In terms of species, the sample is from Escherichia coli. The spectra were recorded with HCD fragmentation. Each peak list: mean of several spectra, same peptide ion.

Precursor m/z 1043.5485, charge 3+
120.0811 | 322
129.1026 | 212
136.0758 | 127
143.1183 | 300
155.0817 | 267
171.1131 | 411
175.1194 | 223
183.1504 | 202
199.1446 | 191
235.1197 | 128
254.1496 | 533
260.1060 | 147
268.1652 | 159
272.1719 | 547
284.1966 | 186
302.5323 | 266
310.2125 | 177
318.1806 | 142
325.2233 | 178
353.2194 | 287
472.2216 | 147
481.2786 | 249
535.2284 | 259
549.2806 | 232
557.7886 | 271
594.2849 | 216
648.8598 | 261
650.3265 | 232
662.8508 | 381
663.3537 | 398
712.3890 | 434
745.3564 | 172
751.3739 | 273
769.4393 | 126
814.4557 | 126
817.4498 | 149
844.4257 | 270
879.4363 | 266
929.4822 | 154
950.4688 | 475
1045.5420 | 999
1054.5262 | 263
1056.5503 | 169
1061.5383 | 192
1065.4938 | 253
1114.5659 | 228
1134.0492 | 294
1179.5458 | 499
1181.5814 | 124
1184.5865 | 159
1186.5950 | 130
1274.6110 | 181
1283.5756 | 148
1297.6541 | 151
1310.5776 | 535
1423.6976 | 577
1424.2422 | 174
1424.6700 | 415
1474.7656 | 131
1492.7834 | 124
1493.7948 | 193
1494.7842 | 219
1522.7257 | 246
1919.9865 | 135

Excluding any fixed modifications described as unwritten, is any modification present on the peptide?
No modification to report.

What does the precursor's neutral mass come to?
3127.624 Da, from (m/z − 1.00728) × 3.

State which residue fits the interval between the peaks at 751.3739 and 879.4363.
The residue matching the gap of 128.0624 is glutamine (Q), residue mass 128.0586.

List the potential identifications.
GLLPGVVQVPHNGQPIVLMNDAQTTGGYPR, probability 0.99

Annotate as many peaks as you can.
[(136.0758, "immonium Y"), (143.1183, "a2"), (171.1131, "b2"), (175.1194, "y1"), (254.1496, "PGV internal"), (268.1652, "LPG internal"), (272.1719, "y2"), (284.1966, "b3"), (310.2125, "PIV internal"), (353.2194, "PGVV internal"), (481.2786, "PGVVQ internal"), (549.2806, "y5"), (650.3265, "y6"), (751.3739, "y7"), (879.4363, "y8"), (950.4688, "y9"), (1065.4938, "y10"), (1179.5458, "y11"), (1310.5776, "y12"), (1522.7257, "y14")]

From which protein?
5-oxoprolinase subunit C (pxpC, P75745), residues 228 to 257.

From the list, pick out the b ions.
b2 and b3.

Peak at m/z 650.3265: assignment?
m/z 650.3265 is identified as y6, representing the last 6 residues (TGGYPR), charge 1+.

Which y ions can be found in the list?
y1, y2, y5, y6, y7, y8, y9, y10, y11, y12 and y14.